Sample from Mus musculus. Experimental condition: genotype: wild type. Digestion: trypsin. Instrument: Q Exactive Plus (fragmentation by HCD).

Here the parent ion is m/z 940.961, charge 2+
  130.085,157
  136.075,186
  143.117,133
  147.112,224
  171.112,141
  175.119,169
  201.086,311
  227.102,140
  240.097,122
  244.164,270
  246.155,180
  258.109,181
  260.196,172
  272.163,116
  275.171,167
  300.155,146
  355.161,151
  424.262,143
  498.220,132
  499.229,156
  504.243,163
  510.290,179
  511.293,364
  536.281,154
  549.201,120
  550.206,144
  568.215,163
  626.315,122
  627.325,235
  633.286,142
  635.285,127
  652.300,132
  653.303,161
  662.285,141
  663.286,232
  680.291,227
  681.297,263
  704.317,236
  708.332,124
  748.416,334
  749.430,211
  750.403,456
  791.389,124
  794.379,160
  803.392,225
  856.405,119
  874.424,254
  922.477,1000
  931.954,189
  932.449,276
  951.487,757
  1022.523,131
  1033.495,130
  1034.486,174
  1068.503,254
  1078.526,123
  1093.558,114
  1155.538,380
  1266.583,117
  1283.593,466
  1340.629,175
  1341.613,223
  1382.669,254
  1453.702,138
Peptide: GIEQAVQSH[+57.0215]AVAEEEAR
Confidence in the match: 90%
PTMs: carbamidomethylation on H9 | Chemical formula: C77H125N25O30 | Bonds covered: 14 of 16 | Species: Mus musculus | Measured neutral mass: 1879.907 Da
Explained peaks: 1283.593 (y11), 1155.538 (y10), 932.449 (parent-NH3++), 874.424 (y8), 1068.503 (y9), 1382.669 (y12), 704.317 (y6), 803.392 (y7), 931.954 (parent-H2O++), 246.155 (y2), 175.119 (y1), 504.243 (y4), 300.155 (b3), 633.286 (y5), 171.112 (b2), 1453.702 (y13), 143.117 (a2), 791.389 (y14++), 1078.526 (b10), 856.405 (y8-H2O), 1266.583 (y11-NH3), 272.163 (a3)